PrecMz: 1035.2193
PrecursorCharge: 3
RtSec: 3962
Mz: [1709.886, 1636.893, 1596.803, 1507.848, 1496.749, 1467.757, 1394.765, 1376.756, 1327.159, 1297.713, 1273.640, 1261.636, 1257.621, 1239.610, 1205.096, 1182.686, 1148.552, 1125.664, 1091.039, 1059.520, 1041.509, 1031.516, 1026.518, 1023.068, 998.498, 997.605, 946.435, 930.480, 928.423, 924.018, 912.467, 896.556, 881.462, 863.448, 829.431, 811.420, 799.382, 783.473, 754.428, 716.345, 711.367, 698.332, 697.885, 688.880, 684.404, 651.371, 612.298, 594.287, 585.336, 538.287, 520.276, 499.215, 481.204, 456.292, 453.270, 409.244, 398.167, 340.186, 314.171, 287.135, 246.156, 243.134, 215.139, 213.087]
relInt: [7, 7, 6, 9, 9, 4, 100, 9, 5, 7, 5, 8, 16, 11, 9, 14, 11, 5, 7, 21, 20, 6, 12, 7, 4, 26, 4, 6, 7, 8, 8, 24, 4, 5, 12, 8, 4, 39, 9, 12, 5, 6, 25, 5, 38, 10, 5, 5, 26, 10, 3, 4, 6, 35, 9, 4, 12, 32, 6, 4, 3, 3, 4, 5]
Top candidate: LGSLSEEITEPTPIELPDGQTLVVEPLAR (0.99)
Calculated monoisotopic mass: 3102.6336 Da
Matched intensity: 83%
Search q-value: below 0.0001
Species: Cupriavidus necator
Measured neutral mass: 3102.636 Da
Order not fixed by the main ion series: L1-E7, P11-T12, P13-I14, P26-L27, A28-R29
Labelled peaks:
213.087,internal PD
215.139,internal IT
243.134,internal EI
246.156,y2
287.135,internal GQT
340.186,internal PIE
398.167,internal PDGQ
409.244,internal PTPI
453.270,internal PIEL
456.292,y4
499.215,internal PDGQT
538.287,internal PTPIE
585.336,y5
612.298,internal PDGQTL
651.371,internal PTPIEL
684.404,y6
688.880,y13-H2O(2+)
697.885,y13(2+)
698.332,b7-H2O
716.345,b7
754.428,y14(2+)
783.473,y7
811.420,b8-H2O
829.431,b8
896.556,y8
912.467,b9-H2O
924.018,y17(2+)
930.480,b9
997.605,y9
1023.068,y19(2+)
1041.509,b10-H2O
1059.520,b10
1125.664,y10
1182.686,y11
1239.610,b12-H2O
1257.621,b12
1297.713,y12
1376.756,y13-H2O
1394.765,y13
1467.757,b14
1507.848,y14
1596.803,b15
1636.893,y15
1709.886,b16

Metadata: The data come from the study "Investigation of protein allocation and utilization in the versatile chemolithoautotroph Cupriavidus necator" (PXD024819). Sampled organism(s): Cupriavidus necator H16. Conditions of this sample: strain: H16 (DSM 428); genome: GCA_000009285.2; material: whole cells; setting: chemostat steady state; medium: minimal medium, ammonium limitation (fructose carbon source); dilution rate: 0.20 per hour. Digest: trypsin. Acquired on Q Exactive HF with HCD.